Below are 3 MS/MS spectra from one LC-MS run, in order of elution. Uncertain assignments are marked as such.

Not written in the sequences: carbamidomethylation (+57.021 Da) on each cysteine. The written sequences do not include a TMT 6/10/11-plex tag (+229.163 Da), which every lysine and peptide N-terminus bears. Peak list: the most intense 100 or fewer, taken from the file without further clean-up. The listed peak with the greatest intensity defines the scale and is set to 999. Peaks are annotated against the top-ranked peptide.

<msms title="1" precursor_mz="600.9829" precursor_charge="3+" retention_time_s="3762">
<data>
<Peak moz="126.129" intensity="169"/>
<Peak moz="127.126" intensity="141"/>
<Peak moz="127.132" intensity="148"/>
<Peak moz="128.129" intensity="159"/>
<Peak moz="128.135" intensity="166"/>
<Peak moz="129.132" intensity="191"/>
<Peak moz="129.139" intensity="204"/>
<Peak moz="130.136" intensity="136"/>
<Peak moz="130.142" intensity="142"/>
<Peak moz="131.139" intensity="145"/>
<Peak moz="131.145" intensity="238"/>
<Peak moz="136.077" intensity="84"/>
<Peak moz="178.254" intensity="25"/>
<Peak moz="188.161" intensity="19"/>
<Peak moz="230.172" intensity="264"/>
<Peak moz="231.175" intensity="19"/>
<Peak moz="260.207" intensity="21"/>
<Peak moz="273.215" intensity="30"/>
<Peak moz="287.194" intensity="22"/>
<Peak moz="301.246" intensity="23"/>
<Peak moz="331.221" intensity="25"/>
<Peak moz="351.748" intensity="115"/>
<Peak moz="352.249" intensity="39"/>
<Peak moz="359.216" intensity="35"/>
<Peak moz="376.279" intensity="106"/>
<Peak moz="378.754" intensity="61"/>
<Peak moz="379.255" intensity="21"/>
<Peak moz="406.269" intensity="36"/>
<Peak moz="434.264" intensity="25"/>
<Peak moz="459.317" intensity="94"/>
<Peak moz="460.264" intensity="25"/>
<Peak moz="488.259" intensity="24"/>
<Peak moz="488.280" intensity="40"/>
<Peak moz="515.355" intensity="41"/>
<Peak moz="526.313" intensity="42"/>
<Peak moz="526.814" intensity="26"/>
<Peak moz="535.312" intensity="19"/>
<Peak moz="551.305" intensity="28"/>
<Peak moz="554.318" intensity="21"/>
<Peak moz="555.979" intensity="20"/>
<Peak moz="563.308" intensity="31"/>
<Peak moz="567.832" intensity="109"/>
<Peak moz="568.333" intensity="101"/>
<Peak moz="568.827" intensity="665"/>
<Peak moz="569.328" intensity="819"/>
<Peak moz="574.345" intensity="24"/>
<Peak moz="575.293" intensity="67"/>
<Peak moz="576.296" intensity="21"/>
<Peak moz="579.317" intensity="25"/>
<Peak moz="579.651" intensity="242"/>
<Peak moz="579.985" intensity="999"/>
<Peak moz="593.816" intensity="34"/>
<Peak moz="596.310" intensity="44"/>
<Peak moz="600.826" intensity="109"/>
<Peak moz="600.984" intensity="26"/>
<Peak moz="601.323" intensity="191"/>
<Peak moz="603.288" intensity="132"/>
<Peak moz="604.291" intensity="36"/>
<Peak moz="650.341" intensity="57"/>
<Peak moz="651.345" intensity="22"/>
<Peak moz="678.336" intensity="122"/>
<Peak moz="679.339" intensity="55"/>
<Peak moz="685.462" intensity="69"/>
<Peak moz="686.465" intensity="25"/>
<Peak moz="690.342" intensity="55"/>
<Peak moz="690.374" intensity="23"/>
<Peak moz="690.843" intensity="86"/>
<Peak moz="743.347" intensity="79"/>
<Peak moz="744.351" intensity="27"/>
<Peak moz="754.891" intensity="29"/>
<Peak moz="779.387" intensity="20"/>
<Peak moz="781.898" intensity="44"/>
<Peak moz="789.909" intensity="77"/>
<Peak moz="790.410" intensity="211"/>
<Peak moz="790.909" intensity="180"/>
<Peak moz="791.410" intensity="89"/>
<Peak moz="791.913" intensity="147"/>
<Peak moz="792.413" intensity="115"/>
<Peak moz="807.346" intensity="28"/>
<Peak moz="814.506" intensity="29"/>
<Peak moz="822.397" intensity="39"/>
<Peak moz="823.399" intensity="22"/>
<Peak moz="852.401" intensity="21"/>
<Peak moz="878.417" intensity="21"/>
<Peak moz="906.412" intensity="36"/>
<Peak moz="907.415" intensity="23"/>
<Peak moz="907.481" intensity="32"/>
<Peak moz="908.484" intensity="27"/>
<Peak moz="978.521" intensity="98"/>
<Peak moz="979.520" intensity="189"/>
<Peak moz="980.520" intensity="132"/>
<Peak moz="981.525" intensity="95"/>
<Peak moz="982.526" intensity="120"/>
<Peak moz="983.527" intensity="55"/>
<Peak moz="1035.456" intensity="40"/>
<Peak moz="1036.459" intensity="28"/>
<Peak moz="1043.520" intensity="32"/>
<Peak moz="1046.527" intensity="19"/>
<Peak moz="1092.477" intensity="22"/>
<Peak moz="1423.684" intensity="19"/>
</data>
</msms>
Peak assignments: 376.279: y_1, 351.748: y_4^2, 526.313: y_7^2, 359.216: b_1, 488.259: b_2, 603.288: b_3, 807.346: b_5, 515.355: y_2-NH3, 685.462: y_4-NH3, 814.506: y_5-NH3, 743.347: b_5-CH4SO, 906.412: b_6-CH4SO, 1035.456: b_7-CH4SO, 1092.477: b_8-CH4SO, 331.221: a_1, 460.264: a_2, 575.293: a_3, 579.651: precursor-CH4SO^3, 600.984: precursor^3, 136.077: imm. Y, 230.172: whole tag, 126.129: tag reporter, 127.126: tag reporter, 127.132: tag reporter, 128.129: tag reporter, 128.135: tag reporter, 129.132: tag reporter, 129.139: tag reporter, 130.136: tag reporter, 130.142: tag reporter, 131.139: tag reporter, 131.145: tag reporter, 231.175: whole tag isotope, 352.249: y_4^2 isotope, 526.814: y_7^2 isotope, 576.296: a_3 isotope, 604.291: b_3 isotope, 686.465: y_4-NH3 isotope, 744.351: b_5-CH4SO isotope, 907.415: b_6-CH4SO isotope, 1036.459: b_7-CH4SO isotope
Candidate: EEDM(ox)GYEGLRK
Match confidence: medium, 75%

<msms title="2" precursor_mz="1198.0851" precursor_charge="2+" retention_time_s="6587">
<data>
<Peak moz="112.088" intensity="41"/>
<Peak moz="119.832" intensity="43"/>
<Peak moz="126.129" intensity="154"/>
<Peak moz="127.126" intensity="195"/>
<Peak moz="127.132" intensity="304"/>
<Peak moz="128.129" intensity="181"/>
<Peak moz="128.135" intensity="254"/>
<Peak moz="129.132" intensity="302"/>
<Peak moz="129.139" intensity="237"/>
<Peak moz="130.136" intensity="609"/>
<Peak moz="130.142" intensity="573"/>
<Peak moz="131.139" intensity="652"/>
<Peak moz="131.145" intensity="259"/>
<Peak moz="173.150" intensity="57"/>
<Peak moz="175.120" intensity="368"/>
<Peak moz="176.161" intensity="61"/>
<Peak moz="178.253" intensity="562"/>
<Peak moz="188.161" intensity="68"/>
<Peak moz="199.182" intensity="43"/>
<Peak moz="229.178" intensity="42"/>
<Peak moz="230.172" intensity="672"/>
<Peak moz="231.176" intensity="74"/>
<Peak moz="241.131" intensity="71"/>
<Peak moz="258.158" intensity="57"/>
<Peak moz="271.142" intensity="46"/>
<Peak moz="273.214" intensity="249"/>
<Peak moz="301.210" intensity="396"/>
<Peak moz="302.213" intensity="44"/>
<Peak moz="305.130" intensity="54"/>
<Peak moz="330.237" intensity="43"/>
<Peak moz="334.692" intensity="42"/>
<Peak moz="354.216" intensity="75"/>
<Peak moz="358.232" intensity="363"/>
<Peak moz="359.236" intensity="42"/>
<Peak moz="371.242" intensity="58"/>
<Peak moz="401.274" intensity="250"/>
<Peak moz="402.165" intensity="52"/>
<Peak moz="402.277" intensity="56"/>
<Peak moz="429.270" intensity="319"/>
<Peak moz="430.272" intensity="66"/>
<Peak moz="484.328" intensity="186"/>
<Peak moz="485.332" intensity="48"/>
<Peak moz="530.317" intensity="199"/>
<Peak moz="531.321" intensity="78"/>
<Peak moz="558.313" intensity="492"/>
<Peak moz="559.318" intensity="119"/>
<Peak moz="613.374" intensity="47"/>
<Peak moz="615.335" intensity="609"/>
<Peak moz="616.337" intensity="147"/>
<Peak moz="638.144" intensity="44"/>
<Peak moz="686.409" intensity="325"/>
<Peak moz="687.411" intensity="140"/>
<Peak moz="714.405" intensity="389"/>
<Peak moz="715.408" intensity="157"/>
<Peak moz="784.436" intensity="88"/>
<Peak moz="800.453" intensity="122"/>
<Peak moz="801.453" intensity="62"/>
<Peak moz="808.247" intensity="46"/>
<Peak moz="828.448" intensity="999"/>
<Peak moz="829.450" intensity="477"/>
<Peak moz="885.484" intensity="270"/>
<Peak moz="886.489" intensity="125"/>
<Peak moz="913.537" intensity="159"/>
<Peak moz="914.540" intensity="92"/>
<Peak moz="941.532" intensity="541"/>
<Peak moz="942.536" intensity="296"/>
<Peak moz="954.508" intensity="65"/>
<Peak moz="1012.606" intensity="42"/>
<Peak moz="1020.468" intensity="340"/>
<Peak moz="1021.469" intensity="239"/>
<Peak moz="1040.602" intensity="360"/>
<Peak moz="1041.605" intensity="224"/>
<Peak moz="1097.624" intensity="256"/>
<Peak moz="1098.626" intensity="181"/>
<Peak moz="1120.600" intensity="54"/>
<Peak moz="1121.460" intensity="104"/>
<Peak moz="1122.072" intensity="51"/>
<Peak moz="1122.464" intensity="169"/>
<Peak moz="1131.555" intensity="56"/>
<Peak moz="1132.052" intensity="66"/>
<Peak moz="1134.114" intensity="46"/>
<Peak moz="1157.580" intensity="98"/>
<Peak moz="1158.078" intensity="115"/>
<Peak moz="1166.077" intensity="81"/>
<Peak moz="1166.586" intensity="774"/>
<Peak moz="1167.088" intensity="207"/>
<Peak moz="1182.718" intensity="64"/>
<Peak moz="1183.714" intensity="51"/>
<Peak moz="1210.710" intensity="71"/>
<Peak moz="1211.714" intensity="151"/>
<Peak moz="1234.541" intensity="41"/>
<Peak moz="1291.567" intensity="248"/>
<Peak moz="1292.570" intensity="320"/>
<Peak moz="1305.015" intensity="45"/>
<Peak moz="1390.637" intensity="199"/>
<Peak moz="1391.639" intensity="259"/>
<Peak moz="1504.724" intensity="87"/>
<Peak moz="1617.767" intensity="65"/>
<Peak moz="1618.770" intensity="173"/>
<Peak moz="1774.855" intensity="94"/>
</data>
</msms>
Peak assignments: no assignments
Candidate: unidentified

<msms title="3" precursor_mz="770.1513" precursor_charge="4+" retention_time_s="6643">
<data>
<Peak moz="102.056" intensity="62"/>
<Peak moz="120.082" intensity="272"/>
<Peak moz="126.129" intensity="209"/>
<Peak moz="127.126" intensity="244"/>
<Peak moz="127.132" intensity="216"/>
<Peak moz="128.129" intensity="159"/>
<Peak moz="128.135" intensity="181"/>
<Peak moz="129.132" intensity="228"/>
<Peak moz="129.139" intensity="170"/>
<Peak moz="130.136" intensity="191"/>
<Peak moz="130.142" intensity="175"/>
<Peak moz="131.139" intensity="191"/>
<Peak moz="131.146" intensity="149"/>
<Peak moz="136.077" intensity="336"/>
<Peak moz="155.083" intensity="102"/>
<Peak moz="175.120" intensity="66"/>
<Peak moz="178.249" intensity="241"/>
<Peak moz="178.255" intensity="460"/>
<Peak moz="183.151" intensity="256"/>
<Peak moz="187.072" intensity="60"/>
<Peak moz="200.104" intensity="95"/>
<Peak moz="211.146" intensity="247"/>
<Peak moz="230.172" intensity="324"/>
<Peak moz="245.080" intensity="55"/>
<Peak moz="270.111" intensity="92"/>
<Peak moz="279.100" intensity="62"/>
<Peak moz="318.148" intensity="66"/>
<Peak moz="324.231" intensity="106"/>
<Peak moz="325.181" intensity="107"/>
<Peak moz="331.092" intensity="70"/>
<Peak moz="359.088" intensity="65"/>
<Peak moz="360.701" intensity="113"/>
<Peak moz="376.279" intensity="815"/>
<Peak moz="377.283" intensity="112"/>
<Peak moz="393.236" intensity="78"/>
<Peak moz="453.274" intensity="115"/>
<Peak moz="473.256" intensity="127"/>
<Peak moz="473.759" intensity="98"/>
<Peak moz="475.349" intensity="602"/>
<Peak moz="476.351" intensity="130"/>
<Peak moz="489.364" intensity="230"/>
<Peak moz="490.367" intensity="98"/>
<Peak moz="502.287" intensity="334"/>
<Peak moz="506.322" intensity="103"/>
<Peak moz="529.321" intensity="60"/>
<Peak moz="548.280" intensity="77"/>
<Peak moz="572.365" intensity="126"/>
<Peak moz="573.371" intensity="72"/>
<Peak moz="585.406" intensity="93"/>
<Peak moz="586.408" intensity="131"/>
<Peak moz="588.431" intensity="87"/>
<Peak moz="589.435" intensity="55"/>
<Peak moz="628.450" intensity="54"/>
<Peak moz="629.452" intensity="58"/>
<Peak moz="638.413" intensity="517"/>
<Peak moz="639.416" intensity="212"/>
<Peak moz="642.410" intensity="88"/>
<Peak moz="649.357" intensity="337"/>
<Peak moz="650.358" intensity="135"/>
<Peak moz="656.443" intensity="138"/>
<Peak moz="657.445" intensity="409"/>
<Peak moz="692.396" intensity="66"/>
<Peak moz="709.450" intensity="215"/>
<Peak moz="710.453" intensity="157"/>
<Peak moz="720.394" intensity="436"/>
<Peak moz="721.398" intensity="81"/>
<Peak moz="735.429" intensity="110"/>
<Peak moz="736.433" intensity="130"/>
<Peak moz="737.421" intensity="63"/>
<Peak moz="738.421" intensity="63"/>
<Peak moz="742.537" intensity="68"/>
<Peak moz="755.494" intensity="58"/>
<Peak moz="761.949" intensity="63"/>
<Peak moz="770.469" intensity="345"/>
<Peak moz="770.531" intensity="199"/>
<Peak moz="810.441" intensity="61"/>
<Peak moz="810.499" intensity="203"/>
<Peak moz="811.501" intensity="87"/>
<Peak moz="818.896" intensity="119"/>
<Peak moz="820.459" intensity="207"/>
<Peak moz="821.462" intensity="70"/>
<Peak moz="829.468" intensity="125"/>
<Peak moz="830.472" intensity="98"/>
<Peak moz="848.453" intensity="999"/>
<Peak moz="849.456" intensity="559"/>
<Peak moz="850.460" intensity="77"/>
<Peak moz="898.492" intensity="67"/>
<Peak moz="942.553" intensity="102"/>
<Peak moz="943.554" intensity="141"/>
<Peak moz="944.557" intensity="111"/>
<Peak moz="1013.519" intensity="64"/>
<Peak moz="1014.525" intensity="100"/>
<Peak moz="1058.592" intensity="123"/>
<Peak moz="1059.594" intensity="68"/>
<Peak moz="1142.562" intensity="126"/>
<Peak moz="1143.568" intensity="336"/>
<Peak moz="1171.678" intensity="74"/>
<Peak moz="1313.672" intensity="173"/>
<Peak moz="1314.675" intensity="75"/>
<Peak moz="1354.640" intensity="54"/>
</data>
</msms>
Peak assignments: no assignments
Candidate: unidentified

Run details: Species sampled: Desulfitobacterium hafniense DCB-2. The enzyme used for digestion was trypsin. For these measurements the instrument was Orbitrap Fusion Lumos and fragmentation was done by HCD.